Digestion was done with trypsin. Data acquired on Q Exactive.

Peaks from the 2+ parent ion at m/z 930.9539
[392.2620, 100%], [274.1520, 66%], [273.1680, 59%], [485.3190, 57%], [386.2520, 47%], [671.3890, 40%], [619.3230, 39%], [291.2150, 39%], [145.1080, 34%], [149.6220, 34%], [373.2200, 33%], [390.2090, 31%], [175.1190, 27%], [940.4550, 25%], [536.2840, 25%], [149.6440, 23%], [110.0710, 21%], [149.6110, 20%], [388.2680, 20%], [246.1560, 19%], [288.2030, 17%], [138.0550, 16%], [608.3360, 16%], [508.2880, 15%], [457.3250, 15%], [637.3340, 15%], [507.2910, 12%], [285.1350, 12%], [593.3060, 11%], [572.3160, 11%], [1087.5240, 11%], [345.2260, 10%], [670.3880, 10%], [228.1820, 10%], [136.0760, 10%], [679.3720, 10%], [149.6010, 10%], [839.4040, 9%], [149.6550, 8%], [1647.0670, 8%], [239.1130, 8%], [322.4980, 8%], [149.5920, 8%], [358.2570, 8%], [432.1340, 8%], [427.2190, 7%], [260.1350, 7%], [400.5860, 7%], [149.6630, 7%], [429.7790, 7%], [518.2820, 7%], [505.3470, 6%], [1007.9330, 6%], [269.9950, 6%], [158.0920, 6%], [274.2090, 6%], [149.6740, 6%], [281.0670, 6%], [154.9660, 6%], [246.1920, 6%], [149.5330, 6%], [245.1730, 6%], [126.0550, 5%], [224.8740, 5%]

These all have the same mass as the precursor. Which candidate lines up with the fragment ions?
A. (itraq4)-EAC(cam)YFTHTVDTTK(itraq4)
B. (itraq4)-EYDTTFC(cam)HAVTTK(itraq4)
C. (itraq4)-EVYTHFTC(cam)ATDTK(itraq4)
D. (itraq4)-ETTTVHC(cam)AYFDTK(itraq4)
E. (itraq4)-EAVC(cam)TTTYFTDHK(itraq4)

Select C ((itraq4)-EVYTHFTC(cam)ATDTK(itraq4)).

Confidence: 99%
Peaks accounted for: 110.0710 H immonium | 136.0760 Y immonium | 145.1080 whole tag | 239.1130 int(TH) | 246.1560 a1 | 274.1520 b1 | 285.1350 int(HF) | 291.2150 y1 | 345.2260 a2 | 373.2200 b2 | 392.2620 y2 | 507.2910 y3 | 508.2880 a3 | 536.2840 b3 | 608.3360 y4 | 619.3230 b4-H2O | 637.3340 b4 | 679.3720 y5 | 839.4040 y6 | 940.4550 y7 | 1087.5240 y8